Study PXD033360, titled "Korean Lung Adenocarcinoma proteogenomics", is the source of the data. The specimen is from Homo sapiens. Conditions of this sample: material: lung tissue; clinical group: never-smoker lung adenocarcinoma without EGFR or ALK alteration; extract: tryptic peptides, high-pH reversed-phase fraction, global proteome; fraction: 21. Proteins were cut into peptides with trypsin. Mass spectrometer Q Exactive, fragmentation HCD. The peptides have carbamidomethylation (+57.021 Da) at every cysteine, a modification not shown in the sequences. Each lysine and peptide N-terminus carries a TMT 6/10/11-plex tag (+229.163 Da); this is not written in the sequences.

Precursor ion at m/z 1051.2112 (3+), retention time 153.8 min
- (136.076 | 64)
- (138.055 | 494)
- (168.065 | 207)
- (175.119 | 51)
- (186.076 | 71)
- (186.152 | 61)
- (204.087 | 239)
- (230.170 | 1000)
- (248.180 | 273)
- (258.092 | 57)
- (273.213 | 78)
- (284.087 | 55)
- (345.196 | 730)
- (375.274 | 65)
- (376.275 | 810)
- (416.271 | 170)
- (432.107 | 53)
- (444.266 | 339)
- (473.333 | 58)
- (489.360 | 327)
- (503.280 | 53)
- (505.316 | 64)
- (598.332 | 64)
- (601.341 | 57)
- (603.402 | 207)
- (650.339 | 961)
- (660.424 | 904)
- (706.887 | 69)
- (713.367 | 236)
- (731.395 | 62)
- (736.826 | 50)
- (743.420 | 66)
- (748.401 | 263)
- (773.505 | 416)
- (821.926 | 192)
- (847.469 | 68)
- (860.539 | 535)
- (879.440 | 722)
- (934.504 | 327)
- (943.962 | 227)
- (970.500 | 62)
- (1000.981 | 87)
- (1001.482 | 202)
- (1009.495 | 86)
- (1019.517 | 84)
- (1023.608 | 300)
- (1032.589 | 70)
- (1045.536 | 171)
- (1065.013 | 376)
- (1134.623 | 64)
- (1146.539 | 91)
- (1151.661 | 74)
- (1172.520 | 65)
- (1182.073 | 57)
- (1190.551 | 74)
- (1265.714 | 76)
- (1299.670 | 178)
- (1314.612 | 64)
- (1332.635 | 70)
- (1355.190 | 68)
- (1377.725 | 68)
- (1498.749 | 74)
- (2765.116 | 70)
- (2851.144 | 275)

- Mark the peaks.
  230.17	tag ion
650.34	b10^2+
660.42	y4
376.28	y1
345.20	b1
879.44	b14^2+
860.54	y6
773.51	y5
1065.01	b17^2+
444.27	b2
489.36	y2
1023.61	y7
748.40	b12-H2O^2+
713.37	b5
943.96	b15^2+
603.40	y3
1001.48	b16^2+ isotope
821.93	b13^2+
1299.67	b10
1045.54	prec-NH3^3+
416.27	a2
1146.54	b18^2+
1000.98	b16^2+
1265.71	y9
1151.66	y8
706.89	b11^2+
1377.73	y10-NH3
598.33	b4
136.08	immonium Y

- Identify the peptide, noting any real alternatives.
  {"DVPGDRTTIDLTEDENQYSIGNLK": "99%"}

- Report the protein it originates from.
  Tenascin (TNC, P24821), residues 841 to 864.

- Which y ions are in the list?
  y1, y2, y3, y4, y5, y6, y7, y8 and y9.

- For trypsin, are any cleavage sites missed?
  1 missed: after R6.

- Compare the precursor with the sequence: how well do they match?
  theoretical_mz=1051.2102; error=+1.0 ppm.